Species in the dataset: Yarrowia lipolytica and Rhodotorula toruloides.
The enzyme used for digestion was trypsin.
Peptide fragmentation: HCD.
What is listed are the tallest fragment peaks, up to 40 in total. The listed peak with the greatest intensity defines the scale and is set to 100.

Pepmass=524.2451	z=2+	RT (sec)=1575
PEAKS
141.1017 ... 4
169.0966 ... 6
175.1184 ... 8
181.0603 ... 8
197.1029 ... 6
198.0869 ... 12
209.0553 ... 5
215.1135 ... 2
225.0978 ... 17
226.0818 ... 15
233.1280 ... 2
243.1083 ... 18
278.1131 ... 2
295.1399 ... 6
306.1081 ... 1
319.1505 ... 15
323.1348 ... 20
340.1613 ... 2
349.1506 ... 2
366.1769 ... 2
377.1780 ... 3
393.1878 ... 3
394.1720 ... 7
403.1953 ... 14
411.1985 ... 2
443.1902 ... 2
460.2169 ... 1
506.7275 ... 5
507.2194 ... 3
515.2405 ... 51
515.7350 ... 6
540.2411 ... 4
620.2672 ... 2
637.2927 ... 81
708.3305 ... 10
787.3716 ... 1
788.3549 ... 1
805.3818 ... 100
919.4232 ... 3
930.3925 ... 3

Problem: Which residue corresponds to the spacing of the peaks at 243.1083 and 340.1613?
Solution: Peak-to-peak difference 97.0530; matches proline (P), residue mass 97.0528.

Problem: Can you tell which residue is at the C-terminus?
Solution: Arginine, R.

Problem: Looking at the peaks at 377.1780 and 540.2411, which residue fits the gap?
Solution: Taking the difference yields 163.0631, in agreement with tyrosine (Y), residue mass 163.0633.

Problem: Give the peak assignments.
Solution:
int PA-28: 141.1017
int PA: 169.0966
y1: 175.1184
a2: 215.1135
b2-18: 225.0978
b2-17: 226.0818
b2: 243.1083
y5^2: 319.1505
b3-17: 323.1348
b3: 340.1613
y3: 377.1780
b4-18: 393.1878
b4-17: 394.1720
y7^2: 403.1953
b4: 411.1985
y8^2: 460.2169
p-18^2: 515.2405
p-17^2: 515.7350
y4: 540.2411
y5-17: 620.2672
y5: 637.2927
y6: 708.3305
y7-18: 787.3716
y7-17: 788.3549
y7: 805.3818
y8: 919.4232

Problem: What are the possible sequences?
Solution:
  QNPAPYSDR (99%)

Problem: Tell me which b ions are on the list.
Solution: b2, b3 and b4.

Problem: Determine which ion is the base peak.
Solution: Assignment for m/z 805.3818: y7, i.e. the last 7 residues (PAPYSDR), charge 1+.